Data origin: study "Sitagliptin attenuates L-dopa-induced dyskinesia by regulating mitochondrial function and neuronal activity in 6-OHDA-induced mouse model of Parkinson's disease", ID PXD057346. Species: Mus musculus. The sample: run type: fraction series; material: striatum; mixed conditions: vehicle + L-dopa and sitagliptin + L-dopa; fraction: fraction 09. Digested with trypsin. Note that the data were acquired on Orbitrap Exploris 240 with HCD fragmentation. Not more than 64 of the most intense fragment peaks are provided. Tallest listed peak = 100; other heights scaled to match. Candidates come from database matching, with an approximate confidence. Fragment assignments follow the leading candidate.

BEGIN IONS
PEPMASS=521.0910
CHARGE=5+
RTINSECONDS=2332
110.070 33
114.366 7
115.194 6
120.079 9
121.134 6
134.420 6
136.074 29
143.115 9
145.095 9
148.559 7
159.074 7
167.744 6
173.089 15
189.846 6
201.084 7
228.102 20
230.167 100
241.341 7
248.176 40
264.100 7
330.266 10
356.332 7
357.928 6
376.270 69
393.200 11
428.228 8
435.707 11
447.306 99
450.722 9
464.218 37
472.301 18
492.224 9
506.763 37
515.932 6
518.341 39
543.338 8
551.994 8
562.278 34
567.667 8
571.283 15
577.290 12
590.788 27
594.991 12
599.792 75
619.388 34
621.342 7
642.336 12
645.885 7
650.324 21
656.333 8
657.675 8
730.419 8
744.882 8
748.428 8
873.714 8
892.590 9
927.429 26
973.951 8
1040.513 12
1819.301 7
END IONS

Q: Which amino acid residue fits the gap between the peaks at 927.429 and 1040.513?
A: The match is leucine or isoleucine (L/I): gap 113.084, residue mass 113.084.

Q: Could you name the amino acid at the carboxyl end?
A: K (lysine).

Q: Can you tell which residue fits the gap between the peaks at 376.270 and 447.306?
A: Difference 71.036, in line with alanine (A) (residue mass 71.037).

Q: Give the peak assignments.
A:
- 376.270: y1 +K(+229.16)
- 447.306: y2 +A
- 518.341: y3 +A
- 619.388: y4 +T
- 748.428: y5 +E
- 645.885: y8^2+ +NK(+229.16)A
- 650.324: b5
- 435.707: b7^2+ +YG
- 927.429: b8 +G
- 464.218: b8^2+
- 1040.513: b9 +L
- 571.283: b10^2+ +T
- 599.792: b11^2+ +G
- 656.333: b12^2+ +L
- 594.991: b14^3+ +NK(+229.16)
- 730.419: y5-18
- 562.278: b10-18^2+
- 590.788: b11-18^2+
- 145.095: int(TA-28)
- 159.074: int(TG)
- 173.089: int(TA)
- 201.084: int(AE)
- 472.301: int(NK(+229.16))
- 543.338: int(NK(+229.16)A)
- 110.070: Imm-H
- 136.074: Imm-Y
- 230.167: whole tag

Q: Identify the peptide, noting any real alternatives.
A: LNERHYGGLTGLNK(+229.16)AETAAK(+229.16)
Reliability: 99%

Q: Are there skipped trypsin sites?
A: 2 (after R4 and K14).